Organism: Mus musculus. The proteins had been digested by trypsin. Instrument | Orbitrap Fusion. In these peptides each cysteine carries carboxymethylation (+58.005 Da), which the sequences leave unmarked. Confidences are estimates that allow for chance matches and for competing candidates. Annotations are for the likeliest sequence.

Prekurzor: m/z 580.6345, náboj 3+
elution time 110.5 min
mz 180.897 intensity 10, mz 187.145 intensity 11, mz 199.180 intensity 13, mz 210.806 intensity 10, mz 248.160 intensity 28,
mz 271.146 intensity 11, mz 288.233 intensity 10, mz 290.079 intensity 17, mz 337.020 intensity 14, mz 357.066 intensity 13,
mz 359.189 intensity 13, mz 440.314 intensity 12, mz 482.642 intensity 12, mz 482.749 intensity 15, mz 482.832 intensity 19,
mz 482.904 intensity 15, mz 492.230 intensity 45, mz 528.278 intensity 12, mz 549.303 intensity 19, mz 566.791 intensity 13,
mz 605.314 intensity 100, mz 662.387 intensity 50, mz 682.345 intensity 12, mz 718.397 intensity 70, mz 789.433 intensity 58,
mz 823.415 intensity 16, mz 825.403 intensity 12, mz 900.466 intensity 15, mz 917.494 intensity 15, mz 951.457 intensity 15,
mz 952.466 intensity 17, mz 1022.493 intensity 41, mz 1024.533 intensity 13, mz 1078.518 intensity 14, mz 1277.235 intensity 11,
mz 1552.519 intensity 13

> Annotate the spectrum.
248.160	y2
492.230	y4
605.314	y5
718.397	y6
789.433	y7
917.494	y8
1078.518	y9
549.303	b5
662.387	b6
951.457	b8
1022.493	b9
682.345	b12^2
359.189	y3-H2O
900.466	y8-NH3
290.079	int CQ
952.466	b8 isotope

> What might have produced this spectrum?
KYGISLCQAILDETK
Confidence: 0.99

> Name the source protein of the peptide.
Annexin A1 (Anxa1, P10107), residues 318 to 332.

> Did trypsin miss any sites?
The missed-cleavage count is 1, with no cut after K1.

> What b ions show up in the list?
b5, b6, b8, b9 and b12.

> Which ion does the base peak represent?
At m/z 605.314: y5, corresponding to the last 5 residues (LDETK), charge 1+.